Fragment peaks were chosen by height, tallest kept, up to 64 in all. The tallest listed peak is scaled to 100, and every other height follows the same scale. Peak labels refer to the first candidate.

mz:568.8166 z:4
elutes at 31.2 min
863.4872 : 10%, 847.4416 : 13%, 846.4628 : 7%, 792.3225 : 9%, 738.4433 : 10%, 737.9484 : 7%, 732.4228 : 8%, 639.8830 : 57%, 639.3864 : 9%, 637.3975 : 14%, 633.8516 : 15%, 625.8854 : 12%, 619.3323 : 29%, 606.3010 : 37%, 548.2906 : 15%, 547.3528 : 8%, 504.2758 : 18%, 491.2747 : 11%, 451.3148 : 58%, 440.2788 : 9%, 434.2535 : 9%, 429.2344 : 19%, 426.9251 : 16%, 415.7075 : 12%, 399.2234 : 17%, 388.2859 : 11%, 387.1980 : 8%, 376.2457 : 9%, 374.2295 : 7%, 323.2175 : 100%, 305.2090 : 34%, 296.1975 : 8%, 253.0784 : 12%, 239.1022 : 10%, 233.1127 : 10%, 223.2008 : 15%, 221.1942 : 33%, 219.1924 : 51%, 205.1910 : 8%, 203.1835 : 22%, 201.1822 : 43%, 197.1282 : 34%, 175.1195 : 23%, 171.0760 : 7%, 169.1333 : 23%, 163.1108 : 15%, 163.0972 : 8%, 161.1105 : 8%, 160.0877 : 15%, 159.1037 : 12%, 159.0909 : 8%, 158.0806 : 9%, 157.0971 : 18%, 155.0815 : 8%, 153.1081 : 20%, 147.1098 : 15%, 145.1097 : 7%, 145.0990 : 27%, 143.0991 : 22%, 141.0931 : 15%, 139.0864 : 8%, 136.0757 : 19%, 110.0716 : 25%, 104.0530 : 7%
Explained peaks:
451.3148  y1
637.3975  y2
738.4433  y3
376.2457  b1
491.2747  b2
606.3010  b3
633.8516  b6²⁺
104.0530  M immonium
159.0909  W immonium
305.2090  whole tag
Peptide call: (+304.21)-ADDPMK(+304.21)PGNTWK(+304.21) - very likely
Formula: C80[13C]21H162N25[15N]3O28S
Calculated mass: 2271.2450 Da
Matched intensity: 17%
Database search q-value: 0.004
Protein: Sulfotransferase family cytosolic 1B member 1 (C7M84_025025, A0A3R7MNJ3)
Species: Penaeus vannamei
Precursor neutral mass: 2271.237 Da
Residues the ladder does not order: P4-K6, P7-N9

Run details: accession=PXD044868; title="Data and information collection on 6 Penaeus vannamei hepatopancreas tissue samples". Organism of origin: Penaeus vannamei. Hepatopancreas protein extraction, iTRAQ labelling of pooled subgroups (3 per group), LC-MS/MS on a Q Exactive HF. Experimental condition: material: hepatopancreas; treatment: white spot syndrome virus infection; time: 12 h post infection. The peptides come from proteins digested with trypsin. Acquired on Q Exactive HF.